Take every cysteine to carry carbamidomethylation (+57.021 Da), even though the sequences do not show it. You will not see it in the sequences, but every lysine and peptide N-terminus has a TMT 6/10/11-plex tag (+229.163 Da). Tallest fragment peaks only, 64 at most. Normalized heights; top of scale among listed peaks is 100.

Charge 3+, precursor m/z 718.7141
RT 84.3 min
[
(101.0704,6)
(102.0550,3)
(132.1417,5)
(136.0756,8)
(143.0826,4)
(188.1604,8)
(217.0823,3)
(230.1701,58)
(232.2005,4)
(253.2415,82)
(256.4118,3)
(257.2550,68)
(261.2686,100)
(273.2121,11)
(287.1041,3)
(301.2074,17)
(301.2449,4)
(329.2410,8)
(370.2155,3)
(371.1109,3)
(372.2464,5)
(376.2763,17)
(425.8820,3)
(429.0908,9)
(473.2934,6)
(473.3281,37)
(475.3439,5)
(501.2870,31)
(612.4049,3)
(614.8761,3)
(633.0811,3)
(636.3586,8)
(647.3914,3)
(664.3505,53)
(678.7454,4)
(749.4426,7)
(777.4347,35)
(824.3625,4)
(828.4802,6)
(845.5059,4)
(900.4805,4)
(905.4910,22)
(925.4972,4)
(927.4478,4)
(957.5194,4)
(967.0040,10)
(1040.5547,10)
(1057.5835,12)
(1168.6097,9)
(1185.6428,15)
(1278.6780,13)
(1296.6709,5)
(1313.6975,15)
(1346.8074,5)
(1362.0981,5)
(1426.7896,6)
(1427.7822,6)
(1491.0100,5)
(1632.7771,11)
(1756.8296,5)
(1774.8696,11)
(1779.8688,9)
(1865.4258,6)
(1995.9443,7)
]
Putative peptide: AAEYLQQM[Oxidation]ESERPK - 99%
Modifications: oxidation on M8
Elemental formula: C87[13C]8H154N22[15N]2O30S
Matched intensity: 46%
Bonds covered: 9 of 13
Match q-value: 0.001
Source protein: Actin-modulator (MGAL_10B082711, A0A8B6HGI4)
Protein's organism: Mytilus galloprovincialis
Measured neutral mass: 2153.120 Da
Order not shown by the fragments: Q7-E9, S10-R12
Fragment assignments: Q immonium at 101.0704, E immonium at 102.0550, Y immonium at 136.0756, cleaved tag at 230.1701, a1 at 273.2121, b1 at 301.2074, b2 at 372.2464, y1 at 376.2763, a3 at 473.2934, y2 at 473.3281, b3 at 501.2870, y3-NH3 at 612.4049, a4 at 636.3586, b4 at 664.3505, a5 at 749.4426, b5 at 777.4347, y5-NH3 at 828.4802, y5 at 845.5059, b6 at 905.4910, y6-NH3 at 957.5194, y7-CH4SO at 1057.5835, y8-CH4SO at 1185.6428, y9-CH4SO at 1313.6975, y10-CH4SO at 1426.7896, y10-CH4SO isotope at 1427.7822

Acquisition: The sample was taken from Mytilus galloprovincialis. Recorded for this sample: run type: fraction series; material: gills; mixed conditions: control, solvent control (acetone) and TDCPP 10 µg/L at 7 and 28 days; extract: high pH reversed-phase peptide fraction; fraction: fraction 4. The proteins underwent trypsin digestion. Mass spectrometer used: LTQ Orbitrap Elite.